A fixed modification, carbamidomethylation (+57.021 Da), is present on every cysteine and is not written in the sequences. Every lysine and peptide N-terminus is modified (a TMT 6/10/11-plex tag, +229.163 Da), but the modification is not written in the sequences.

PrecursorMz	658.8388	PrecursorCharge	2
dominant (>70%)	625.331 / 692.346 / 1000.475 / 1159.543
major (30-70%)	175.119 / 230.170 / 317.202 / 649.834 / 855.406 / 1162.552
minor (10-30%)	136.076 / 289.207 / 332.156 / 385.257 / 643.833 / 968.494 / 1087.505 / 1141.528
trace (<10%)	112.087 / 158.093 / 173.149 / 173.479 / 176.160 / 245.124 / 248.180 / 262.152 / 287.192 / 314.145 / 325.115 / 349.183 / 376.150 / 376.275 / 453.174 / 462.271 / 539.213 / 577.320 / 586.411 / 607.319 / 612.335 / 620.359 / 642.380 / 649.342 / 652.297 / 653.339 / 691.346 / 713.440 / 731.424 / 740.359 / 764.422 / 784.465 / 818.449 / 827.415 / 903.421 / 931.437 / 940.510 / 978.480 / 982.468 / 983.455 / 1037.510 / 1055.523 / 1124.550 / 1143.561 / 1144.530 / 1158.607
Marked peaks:
112.087 → Imm-R-17
136.076 → Imm-Y
158.093 → y1-17
175.119 → y1
230.170 → tag ion
245.124 → y2-17
262.152 → y2
289.207 → a1
317.202 → b1
332.156 → y3-17
349.183 → y3
376.150 → internal PYD
462.271 → y4
539.213 → internal PYDY
577.320 → b3
607.319 → y5-18
625.331 → y5
649.834 → prec-18^2+
652.297 → internal PYDYI
692.346 → b4
740.359 → y6
827.415 → a5
855.406 → b5
903.421 → y7
968.494 → b6
982.468 → y8-18
983.455 → y8-17
1000.475 → y8
1037.510 → b7-18
1055.523 → b7
1124.550 → b8-18
Match: SPYDYISSR
How sure: 99%
PTMs: only the fixed ones
Chemical formula: C56[13C]4H90N13[15N]O19
Precursor error: +1.5 ppm
Share of listed intensity explained: 67%
Bonds covered: 8 of 8
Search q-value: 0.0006
Protein match: FAS1 domain-containing protein (CHLRE_09g394200v5, A0A2K3DDA0)
Location: 27-35
Peptide ends: one end was not made by the enzyme
Order taken from the database: none

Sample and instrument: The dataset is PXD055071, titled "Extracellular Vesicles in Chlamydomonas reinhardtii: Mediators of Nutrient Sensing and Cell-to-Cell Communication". The sample derives from Chlamydomonas reinhardtii. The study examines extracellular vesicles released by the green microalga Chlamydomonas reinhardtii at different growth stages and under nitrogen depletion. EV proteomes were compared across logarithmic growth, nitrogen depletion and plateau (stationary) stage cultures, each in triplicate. Conditions of this sample: material: extracellular vesicles from culture medium. Protease used: trypsin. The instrument in this experiment was Orbitrap Fusion; ions were fragmented by HCD.